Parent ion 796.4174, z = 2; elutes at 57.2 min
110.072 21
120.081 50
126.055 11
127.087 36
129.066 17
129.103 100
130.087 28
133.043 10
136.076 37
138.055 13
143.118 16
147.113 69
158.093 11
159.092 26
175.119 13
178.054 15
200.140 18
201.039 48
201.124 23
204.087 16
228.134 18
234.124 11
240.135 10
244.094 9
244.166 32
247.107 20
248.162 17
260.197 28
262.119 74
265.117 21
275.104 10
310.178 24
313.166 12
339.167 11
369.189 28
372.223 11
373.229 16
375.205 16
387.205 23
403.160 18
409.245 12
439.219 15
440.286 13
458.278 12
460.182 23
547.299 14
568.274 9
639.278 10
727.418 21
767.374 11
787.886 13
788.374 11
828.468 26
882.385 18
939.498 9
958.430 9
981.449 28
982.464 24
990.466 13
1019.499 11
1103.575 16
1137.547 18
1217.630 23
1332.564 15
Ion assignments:
120.081  F immonium
129.103  y1-H2O
130.087  y1-NH3
147.113  y1
234.124  a2
244.166  y2
262.119  b2
375.205  b3
727.418  y7
828.468  y8
939.498  y9-NH3
1019.499  b9
1103.575  y10
1217.630  y11
Interpretation: FNINFQTGPNSKPK, 0.99
Mods: none
Molecular formula: C72H110N20O21
Intensity explained: 36%
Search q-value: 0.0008
Protein: Galectin (GEV33_007001, A0A8J6HJI9)
Measured neutral mass: 1590.820 Da
Order not shown by the fragments: F1-N2, F5-Q6, G8-P9, N10-K12

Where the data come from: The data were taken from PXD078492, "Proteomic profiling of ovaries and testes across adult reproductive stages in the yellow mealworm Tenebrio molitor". The analysed material came from Tenebrio molitor. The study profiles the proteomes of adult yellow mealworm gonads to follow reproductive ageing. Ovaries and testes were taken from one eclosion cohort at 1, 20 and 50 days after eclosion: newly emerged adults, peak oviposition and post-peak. The digest was prepared with trypsin. Instrument: Q Exactive HF, HCD.